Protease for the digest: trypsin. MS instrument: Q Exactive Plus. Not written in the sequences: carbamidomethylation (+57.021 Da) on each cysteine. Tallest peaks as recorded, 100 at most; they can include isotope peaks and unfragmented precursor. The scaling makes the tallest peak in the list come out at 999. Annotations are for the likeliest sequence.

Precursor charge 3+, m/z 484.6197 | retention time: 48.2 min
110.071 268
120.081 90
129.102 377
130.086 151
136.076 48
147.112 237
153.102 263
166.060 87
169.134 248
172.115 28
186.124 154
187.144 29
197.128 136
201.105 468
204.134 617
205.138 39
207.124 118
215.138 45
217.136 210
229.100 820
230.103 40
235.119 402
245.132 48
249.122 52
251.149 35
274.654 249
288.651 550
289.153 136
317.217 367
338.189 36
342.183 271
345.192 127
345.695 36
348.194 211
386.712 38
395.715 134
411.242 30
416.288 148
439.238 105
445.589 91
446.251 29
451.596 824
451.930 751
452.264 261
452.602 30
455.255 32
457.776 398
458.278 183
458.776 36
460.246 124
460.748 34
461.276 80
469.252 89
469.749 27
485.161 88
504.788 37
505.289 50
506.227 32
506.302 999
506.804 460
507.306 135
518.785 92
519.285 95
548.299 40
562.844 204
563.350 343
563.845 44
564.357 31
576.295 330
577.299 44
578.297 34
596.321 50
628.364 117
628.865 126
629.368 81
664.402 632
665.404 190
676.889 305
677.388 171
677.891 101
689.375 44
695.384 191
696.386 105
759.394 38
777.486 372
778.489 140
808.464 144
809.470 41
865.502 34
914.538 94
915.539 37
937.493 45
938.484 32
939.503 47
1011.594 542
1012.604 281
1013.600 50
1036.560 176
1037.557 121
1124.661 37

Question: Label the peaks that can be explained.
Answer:
- y1 +K, 147.112
- y2 +G, 204.134
- y3 +I, 317.217
- y4 +V, 416.288
- y5 +F, 563.350
- y6 +T, 664.402
- y7 +I, 777.486
- y8 +H, 914.538
- y8++, 457.776
- y9 +P, 1011.594
- y9++, 506.302
- y10++ +L, 562.844
- y11++ +M, 628.364
- y12++ +P, 676.889
- y12+++, 451.596
- b2 +VP, 197.128
- b6++, 338.189
- b9 +ITF, 1036.560
- b9++, 518.785
- y1-H2O, 129.102
- y1-NH3, 130.086
- y2-H2O, 186.124
- a2, 169.134
- internal IT-CO, 187.144
- internal PM-CO, 201.105
- internal PH-CO, 207.124
- internal IT, 215.138
- internal ML-CO, 217.136
- internal PM, 229.100
- internal PH, 235.119
- internal ML, 245.132
- internal TF, 249.122
- internal HI, 251.149
- internal PML, 342.183
- internal TFV, 348.194
- internal PMLP, 439.238
- internal ITFV, 461.276
- internal PMLPH, 576.295
- internal PHITF, 596.321
- internal PMLPHI, 689.375
- internal PHITFV, 695.384
- imm. H, 110.071
- imm. F, 120.081
- y2 M+1, 205.138
- internal PM M+1, 230.103
- y12+++ M+1, 451.930
- y12+++ M+2, 452.264
- y12+++ M+3, 452.602
- y8++ M+1, 458.278
- y8++ M+2, 458.776
- y9++ M+1, 506.804
- y9++ M+2, 507.306
- b9++ M+1, 519.285
- y5 M+1, 564.357
- internal PMLPH M+1, 577.299
- y11++ M+1, 628.865
- y11++ M+2, 629.368
- y6 M+1, 665.404
- y12++ M+1, 677.388
- y12++ M+2, 677.891
- internal PHITFV M+1, 696.386
- y7 M+1, 778.489
- y8 M+1, 915.539
- y9 M+1, 1012.604
- y9 M+2, 1013.600
- b9 M+1, 1037.557

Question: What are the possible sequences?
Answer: VPMLPHITFVIGK
Conf.: 99%